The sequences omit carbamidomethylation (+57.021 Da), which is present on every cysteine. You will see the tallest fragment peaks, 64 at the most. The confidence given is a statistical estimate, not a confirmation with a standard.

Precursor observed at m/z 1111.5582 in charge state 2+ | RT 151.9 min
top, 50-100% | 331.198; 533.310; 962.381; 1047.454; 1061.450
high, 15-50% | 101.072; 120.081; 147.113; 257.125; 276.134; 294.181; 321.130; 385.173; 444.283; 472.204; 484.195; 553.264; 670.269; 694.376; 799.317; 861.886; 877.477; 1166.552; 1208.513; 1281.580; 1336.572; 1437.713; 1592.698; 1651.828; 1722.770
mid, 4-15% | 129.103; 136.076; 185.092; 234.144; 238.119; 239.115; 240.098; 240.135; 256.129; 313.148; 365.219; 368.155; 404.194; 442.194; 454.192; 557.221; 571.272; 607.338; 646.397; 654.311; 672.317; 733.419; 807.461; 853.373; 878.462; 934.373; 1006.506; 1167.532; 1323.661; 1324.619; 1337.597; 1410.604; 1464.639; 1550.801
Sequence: PSAESVTLNDCLQLSYLPSK
Probability correct: 99%
Modifications: only the fixed ones
Mass error: +3.7 ppm
Bond coverage: 15 of 19
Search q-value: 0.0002
Organism: Gallus gallus
Observed mass: 2221.102 Da
Residues the ladder does not order: P1-S2, D10-Q13
Marked peaks: {"Q immonium": 101.07, "y1-H2O": 129.10, "Y immonium": 136.08, "y1": 147.11, "b2": 185.09, "y2": 234.14, "b3-H2O": 238.12, "b3": 256.13, "y3": 331.20, "b4": 385.17, "y4": 444.28, "b5-H2O": 454.19, "b5": 472.20, "b6-H2O": 553.26, "b6": 571.27, "y5": 607.34, "b7-H2O": 654.31, "b7": 672.32, "y6": 694.38, "y7": 807.46, "y11": 1323.66, "y12": 1437.71, "y13": 1550.80, "y14": 1651.83}

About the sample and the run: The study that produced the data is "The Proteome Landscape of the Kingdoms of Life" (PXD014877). The sample: organism: Gallus gallus; fraction: high-pH fraction 7. The proteins underwent trypsin digestion. Mass spectrometer: Q Exactive. Fragmentation method: HCD.